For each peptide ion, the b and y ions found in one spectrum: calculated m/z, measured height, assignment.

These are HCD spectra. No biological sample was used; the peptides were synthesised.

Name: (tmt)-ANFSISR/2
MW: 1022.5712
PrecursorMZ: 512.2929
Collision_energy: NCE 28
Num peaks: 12
175.119 100 y1
262.151 10 y2
301.207 17 b1
375.235 5 y3
415.250 18 b2
462.267 7 y4
562.319 21 b3
609.336 11 y5
649.351 57 b4
723.378 26 y6
762.435 77 b5
849.467 57 b6

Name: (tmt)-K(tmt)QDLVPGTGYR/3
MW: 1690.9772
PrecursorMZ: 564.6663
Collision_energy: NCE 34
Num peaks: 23
175.119 14 y1
294.218 6 b1 2+
325.666 10 y6 2+
358.247 4 b2 2+
395.204 2 y3
415.760 100 b3 2+
472.302 38 b4 2+
496.251 2 y4
521.837 56 b5 2+
553.273 5 y5
587.428 1 b1
598.874 4 b7 2+
649.398 2 b8 2+
650.326 42 y6
677.908 6 b9 2+
749.394 5 y7
759.440 6 b10 2+
830.514 2 b3
862.478 15 y8
943.598 2 b4
977.505 2 y9
1042.666 4 b5
1105.564 1 y10

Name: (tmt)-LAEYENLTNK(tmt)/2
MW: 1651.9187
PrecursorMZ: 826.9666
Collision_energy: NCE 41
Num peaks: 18
343.254 98 b1
376.276 46 y1
414.291 68 b2
490.319 40 y2
543.334 100 b3
591.366 45 y3
704.450 17 y4
706.397 39 b4
818.493 21 y5
835.440 49 b5
947.536 10 y6
949.483 55 b6
1062.567 14 b7
1110.599 9 y7
1163.615 5 b8
1239.642 4 y8
1277.657 4 b9
1310.679 7 y9

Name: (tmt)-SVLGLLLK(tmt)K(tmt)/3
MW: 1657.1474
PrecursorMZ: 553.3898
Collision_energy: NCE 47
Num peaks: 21
317.202 100 b1
367.270 5 y2 2+
376.276 79 y1
416.271 79 b2
423.812 10 y3 2+
480.355 10 y4 2+
529.355 40 b3
536.897 5 y5 2+
565.407 15 y6 2+
586.376 89 b4
621.949 18 y7 2+
641.947 5 b8 2+
699.460 70 b5
733.534 18 y2
812.544 38 b6
846.618 13 y3
925.628 12 b7
959.702 12 y4
1072.786 3 y5
1129.807 10 y6
1242.891 4 y7

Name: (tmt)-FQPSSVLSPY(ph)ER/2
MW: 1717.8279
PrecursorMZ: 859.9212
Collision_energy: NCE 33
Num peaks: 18
175.119 35 y1
304.162 2 y2
377.239 60 b1
505.297 100 b2
602.350 2 b3
644.244 30 y4
689.382 5 b4
731.276 23 y5
776.414 10 b5
844.360 16 y6
875.482 19 b6
943.428 4 y7
988.567 19 b7
1030.460 5 y8
1075.599 22 b8
1117.493 6 y9
1214.545 46 y10
1544.724 7 b11

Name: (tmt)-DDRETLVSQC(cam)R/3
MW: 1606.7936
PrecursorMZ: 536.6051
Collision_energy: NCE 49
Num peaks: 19
175.119 100 y1
308.666 23 b3 2+
325.158 4 y5 2+
335.150 17 y2
345.197 72 b1
373.188 13 b4 2+
423.711 34 b5 2+
460.224 72 b2
463.208 13 y3
480.253 20 b6 2+
529.788 14 b7 2+
550.240 61 y4
573.304 5 b8 2+
574.796 8 y9 2+
632.309 13 y10 2+
649.309 32 y5
762.393 12 y6
863.440 12 y7
992.483 4 y8

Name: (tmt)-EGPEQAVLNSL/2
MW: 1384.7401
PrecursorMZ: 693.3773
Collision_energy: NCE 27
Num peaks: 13
132.102 2 y1
219.134 18 y2
333.177 19 y3
359.213 2 b1
446.261 14 y4
545.329 3 y5
616.366 1 y6
642.330 7 b4
770.388 16 b5
841.425 58 b6
940.494 100 b7
1053.578 53 b8
1167.621 9 b9

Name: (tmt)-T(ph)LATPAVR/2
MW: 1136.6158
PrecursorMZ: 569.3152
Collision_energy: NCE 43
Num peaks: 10
175.119 100 y1
274.187 6 y2
345.224 3 y3
411.184 11 b1
442.277 43 y4
524.268 3 b2
543.325 16 y5
595.305 6 b3
614.362 29 y6
727.446 26 y7

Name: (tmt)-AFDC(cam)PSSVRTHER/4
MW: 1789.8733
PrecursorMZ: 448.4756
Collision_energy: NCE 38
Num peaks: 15
175.119 34 y1
301.207 35 b1
304.162 3 y2
349.688 2 y5 2+
356.856 6 y9 3+
399.222 5 y6 2+
441.220 5 y3
442.738 22 y7 2+
448.276 43 b2
486.254 49 y8 2+
534.781 100 y9 2+
542.268 7 y4
563.303 89 b3
614.796 5 y10 2+
723.333 9 b4

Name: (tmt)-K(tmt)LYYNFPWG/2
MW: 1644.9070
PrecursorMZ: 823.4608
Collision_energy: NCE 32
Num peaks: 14
262.119 17 y2
359.171 58 y3
506.240 8 y4
513.823 13 b4 2+
570.845 100 b5 2+
587.428 11 b1
644.379 83 b6 2+
692.905 9 b7 2+
700.512 6 b2
785.945 5 b8 2+
863.576 9 b3
1026.639 6 b4
1140.682 33 b5
1287.750 21 b6

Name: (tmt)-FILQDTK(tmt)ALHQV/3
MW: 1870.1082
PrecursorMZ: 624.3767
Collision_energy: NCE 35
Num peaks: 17
118.086 2 y1
246.145 17 y2
377.239 16 b1
383.204 32 y3
490.323 25 b2
496.288 2 y4
513.319 8 y7 2+
567.325 3 y5
603.407 19 b3
652.903 40 b7 2+
688.421 100 b8 2+
691.404 2 y10 2+
731.465 26 b4
744.963 98 b9 2+
813.493 16 b10 2+
846.492 16 b5
947.540 1 b6

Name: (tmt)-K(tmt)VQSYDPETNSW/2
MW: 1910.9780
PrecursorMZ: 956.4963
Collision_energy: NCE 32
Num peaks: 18
205.097 3 y1
292.129 5 y2
507.220 1 y4
587.428 9 b1
590.342 100 b6 2+
638.869 3 b7 2+
686.497 5 b2
703.390 19 b8 2+
733.315 9 y6
753.914 9 b9 2+
810.935 14 b10 2+
814.555 7 b3
854.451 9 b11 2+
901.587 4 b4
1064.651 5 b5
1179.677 36 b6
1405.773 6 b8
1506.820 1 b9

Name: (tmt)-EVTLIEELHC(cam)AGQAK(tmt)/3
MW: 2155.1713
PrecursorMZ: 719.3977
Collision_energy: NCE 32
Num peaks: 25
359.213 8 b1
376.276 100 y1
447.313 27 y2
458.281 10 b2
500.763 38 y7 2+
557.305 11 y8 2+
559.329 9 b3
575.371 12 y3
632.393 48 y4
647.366 22 b9 2+
672.413 22 b4
703.430 60 y5
727.382 32 b10 2+
762.900 15 b11 2+
785.497 24 b5
791.411 6 b12 2+
799.432 5 y12 2+
855.440 8 b13 2+
863.461 63 y6
890.959 12 b14 2+
899.490 6 y14 2+
914.540 21 b6
1000.520 78 y7
1043.582 46 b7
1156.666 34 b8

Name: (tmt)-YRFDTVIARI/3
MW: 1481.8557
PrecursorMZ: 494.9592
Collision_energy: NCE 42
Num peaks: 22
132.102 3 y1
275.171 25 b2 2+
288.203 3 y2
348.705 3 b3 2+
359.240 52 y3
393.234 14 b1
394.237 2 y7 2+
406.219 100 b4 2+
456.742 25 b5 2+
472.324 27 y4
506.277 31 b6 2+
549.335 6 b2
562.819 17 b7 2+
571.393 12 y5
598.337 11 b8 2+
672.440 19 y6
696.403 2 b3
787.467 4 y7
811.430 2 b4
912.478 3 b5
934.536 3 y8
1011.546 5 b6